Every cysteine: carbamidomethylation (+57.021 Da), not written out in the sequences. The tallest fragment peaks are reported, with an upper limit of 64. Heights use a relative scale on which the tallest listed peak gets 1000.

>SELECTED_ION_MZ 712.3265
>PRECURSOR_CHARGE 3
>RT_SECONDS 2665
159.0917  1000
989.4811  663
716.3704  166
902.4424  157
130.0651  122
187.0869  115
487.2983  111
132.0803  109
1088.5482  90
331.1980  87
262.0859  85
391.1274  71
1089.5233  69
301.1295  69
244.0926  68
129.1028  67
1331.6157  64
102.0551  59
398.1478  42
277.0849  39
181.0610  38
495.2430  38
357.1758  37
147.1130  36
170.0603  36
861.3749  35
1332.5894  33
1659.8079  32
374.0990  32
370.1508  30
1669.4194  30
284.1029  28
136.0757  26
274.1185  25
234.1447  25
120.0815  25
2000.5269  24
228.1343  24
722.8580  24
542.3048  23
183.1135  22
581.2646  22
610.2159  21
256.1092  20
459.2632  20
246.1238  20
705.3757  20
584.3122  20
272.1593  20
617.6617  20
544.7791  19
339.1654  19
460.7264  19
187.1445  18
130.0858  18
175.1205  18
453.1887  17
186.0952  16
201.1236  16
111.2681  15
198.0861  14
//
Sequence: GGWNM[+15.9949]ELNEVSWNDRPSK
Match confidence: high
PTMs: oxidation on M5
Monoisotopic mass: 2133.9538 Da
Precursor mass error: +1.8 ppm
Explained intensity: 73%
Backbone bonds with an ion: 10 of 17
Residues the ladder does not order: G1-W3, N4-E6, L7-E9, N13-D14
Ion assignments:
102.0551 imm. E
129.1028 y1-H2O
130.0858 y1-NH3
147.1130 y1
159.0917 imm. W
228.1343 LN internal
234.1447 y2
244.0926 NE internal
246.1238 SW-CO internal
256.1092 SW-H2O internal
262.0859 NM[+15.9949] internal
274.1185 SW internal
277.0849 M[+15.9949]E internal
301.1295 b3
331.1980 y3
339.1654 ELN-H2O internal
357.1758 ELN internal
391.1274 NM[+15.9949]E internal
398.1478 b4-NH3
487.2983 y4
495.2430 y8²⁺
544.7791 y9²⁺
584.3122 y5-H2O
716.3704 y6
722.8580 y12²⁺
902.4424 y7
989.4811 y8
1088.5482 y9

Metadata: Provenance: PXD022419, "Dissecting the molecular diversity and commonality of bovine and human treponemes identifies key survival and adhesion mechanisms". Experimental condition: organism: Treponema pedis; material: cell pellet. enzyme=trypsin. The instrument in this experiment was Q Exactive.